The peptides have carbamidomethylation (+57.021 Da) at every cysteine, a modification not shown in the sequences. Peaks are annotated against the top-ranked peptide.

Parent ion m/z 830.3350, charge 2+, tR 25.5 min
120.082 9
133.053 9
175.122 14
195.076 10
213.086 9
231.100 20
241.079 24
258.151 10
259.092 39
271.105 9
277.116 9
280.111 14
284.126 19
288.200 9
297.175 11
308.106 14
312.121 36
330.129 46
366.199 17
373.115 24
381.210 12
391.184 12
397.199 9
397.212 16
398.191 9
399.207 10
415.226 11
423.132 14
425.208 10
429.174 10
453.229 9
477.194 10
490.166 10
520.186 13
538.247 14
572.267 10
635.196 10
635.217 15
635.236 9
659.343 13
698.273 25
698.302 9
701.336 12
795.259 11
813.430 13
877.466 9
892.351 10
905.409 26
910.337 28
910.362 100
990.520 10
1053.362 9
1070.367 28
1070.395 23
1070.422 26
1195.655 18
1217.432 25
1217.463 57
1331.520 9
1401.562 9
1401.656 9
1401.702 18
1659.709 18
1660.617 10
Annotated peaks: 391.18 -> y3, 538.25 -> y4, 698.27 -> y5, 910.36 -> y7, 1070.40 -> y8, 1217.46 -> y9, 1401.56 -> y11, 259.09 -> b2, 330.13 -> b3, 892.35 -> y7-H2O, 1053.36 -> y8-NH3, 241.08 -> b2-H2O, 312.12 -> b3-H2O, 425.21 -> b4-H2O, 572.27 -> b5-H2O, 231.10 -> a2, 213.09 -> int. PD, 280.11 -> int. FC-CO, 308.11 -> int. FC, 373.12 -> int. CPD, 423.13 -> int. DCF, 520.19 -> int. FCPD, 635.22 -> int. PDCFD, 120.08 -> imm. F
Candidate sequences:
#1 EEAIFCPDCFDEK (prob. 99%)
Modifications: only the fixed ones
Chemical formula: C71H102N16O26S2
Monoisotopic mass: 1658.6593 Da
Precursor mass error: -2.3 ppm
Share of listed intensity explained: 51%
Bonds covered: 8 of 12
Measured neutral mass: 1658.655 Da
Order not shown by the fragments: P7-D8, D11-K13

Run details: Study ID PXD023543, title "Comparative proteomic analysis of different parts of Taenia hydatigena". The sample under study is from Taenia hydatigena. Peptides were generated by digestion with trypsin. Instrument: TripleTOF 5600.